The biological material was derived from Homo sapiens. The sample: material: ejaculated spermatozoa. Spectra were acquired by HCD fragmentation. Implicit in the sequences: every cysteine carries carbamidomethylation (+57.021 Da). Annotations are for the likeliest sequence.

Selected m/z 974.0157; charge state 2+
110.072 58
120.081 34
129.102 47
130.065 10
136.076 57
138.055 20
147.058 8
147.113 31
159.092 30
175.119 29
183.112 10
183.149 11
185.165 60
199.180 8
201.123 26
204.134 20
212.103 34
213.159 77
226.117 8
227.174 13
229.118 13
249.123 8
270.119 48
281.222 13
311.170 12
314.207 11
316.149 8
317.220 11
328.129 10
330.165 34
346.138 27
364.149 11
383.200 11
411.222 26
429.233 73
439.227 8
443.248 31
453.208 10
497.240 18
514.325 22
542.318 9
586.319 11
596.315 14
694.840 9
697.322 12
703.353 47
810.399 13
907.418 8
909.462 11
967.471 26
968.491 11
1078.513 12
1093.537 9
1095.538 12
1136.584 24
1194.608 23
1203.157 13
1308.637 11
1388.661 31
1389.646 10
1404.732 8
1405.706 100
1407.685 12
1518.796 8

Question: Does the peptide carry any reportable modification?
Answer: Modifications to report: none.

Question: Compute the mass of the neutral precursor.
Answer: Multiplying (m/z − 1.00728) by 2 gives a neutral mass of 1946.017 Da.

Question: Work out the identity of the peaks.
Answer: 110.072: H immonium, 183.112: int. VT-H2O, 185.165: a2, 201.123: int. VT, 212.103: int. PN, 213.159: b2, 229.118: int. DL, 270.119: y2, 311.170: int. PNV, 314.207: b3, 316.149: int. VTD, 330.165: int. TDL, 383.200: y3, 411.222: b4-H2O, 429.233: b4, 439.227: int. PNVQ, 497.240: y4, 514.325: a5, 542.318: b5, 596.315: y5, 694.840: y12-NH3²⁺, 703.353: y12²⁺, 967.471: y8, 1078.513: y9-NH3, 1095.538: y9, 1194.608: y10, 1308.637: y11, 1388.661: y12-NH3, 1405.706: y12, 1518.796: y13

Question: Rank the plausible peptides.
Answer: LVTDLPNVQEEIVNIHN [near certain, 99%]

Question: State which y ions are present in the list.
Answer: y2, y3, y4, y5, y8, y9, y10, y11, y12 and y13.

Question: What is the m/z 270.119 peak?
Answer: At m/z 270.119 the ion is y2, which denotes the last 2 residues (HN), charge 1+.

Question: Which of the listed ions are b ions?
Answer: b2, b3, b4 and b5.